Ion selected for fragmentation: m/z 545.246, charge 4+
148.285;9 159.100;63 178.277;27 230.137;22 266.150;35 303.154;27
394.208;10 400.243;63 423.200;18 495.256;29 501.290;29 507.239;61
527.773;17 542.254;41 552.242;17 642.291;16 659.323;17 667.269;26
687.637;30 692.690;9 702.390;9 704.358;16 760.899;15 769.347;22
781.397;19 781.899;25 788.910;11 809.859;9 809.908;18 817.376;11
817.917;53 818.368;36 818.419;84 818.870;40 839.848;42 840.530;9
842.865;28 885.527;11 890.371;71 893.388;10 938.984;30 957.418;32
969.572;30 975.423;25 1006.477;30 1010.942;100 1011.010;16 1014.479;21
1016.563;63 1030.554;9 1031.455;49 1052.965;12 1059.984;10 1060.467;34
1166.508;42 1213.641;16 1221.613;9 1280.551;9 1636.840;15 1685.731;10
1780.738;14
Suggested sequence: TFQTM(ox)QVHC(cam)NNM(ox)HTLGAR (confidence 99%)
PTMs: oxidation on M5, carbamidomethylation on C9 and oxidation on M12; Molecular formula: C88H140N30O29S3; Matched intensity: 48%; Bond coverage: 12 of 17; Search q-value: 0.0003; From protein: Epithelial discoidin domain-containing receptor 1 (Ddr1, Q03146); Position in protein: 281-298; Protein's organism: Mus musculus
Ion assignments: 159.100: z1 +R, 230.137: z2 +A, 400.243: z4 +LG, 501.290: z5 +T, 507.239: z9^2, 769.347: z13^2, 842.865: z14^2 +M(ox), 893.388: z15^2 +T, 957.418: z16^2 +Q, 687.637: z17^3 +F, 266.150: c2 +TF, 394.208: c3 +Q, 495.256: c4 +T, 642.291: c5 +M(ox), 1006.477: c8 +QVH, 1166.508: c9 +C(cam), 1280.551: c10 +N, 839.848: c13^2 +NM(ox)H, 890.371: c14^2 +T, 975.423: c16^2 +LG, 1010.942: c17^2 +A, 1014.479: z9+H, 1685.731: z14+H

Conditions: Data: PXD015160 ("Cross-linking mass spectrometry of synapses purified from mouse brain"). The material is from Mus musculus. The peptides come from proteins digested with trypsin. These are ETD spectra acquired on LTQ Orbitrap.